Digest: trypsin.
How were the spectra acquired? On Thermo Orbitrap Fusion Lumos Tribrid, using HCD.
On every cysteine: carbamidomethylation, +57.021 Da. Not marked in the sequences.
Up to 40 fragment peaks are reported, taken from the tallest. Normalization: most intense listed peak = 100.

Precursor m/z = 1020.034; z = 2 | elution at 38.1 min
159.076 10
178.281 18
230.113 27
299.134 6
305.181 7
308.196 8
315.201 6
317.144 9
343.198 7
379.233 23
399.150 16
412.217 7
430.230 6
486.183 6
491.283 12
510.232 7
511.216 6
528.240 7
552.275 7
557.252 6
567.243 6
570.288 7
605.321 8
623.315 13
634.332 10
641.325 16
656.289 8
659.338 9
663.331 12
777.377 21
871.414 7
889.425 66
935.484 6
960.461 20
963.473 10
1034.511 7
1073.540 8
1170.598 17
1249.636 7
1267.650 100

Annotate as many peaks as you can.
{"305.181": "y3 +ASK", "491.283": "y5 +SV", "663.331": "y7 +GD", "889.425": "y9 +PE", "960.461": "y10 +A", "1073.540": "y11 +L", "1170.598": "y12 +P", "1267.650": "y13 +P", "634.332": "y13++", "159.076": "b2 +TG", "230.113": "b3 +A", "343.198": "b4 +L", "430.230": "b5 +S", "659.338": "b8 +TGA", "871.414": "y9-H2O", "1249.636": "y13-H2O", "412.217": "b5-H2O", "570.288": "b7-H2O", "641.325": "b8-H2O", "315.201": "a4", "308.196": "internal-LPP", "317.144": "internal-STGA", "379.233": "internal-ALPP", "399.150": "internal-PEGD", "486.183": "internal-PEGDS"}

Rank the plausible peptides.
1. TGALSTGALPPLAPEGDSVASK (confidence 0.99)

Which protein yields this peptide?
Latent-transforming growth factor beta-binding protein 3 (LTBP3, Q9NS15), residues 161 to 182.

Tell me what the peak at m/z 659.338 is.
Ion b8 is the peak at m/z 659.338: the first 8 residues (TGALSTGA), charge 1+.

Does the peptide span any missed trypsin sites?
Missed sites: 0.

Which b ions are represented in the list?
b2, b3, b4, b5 and b8.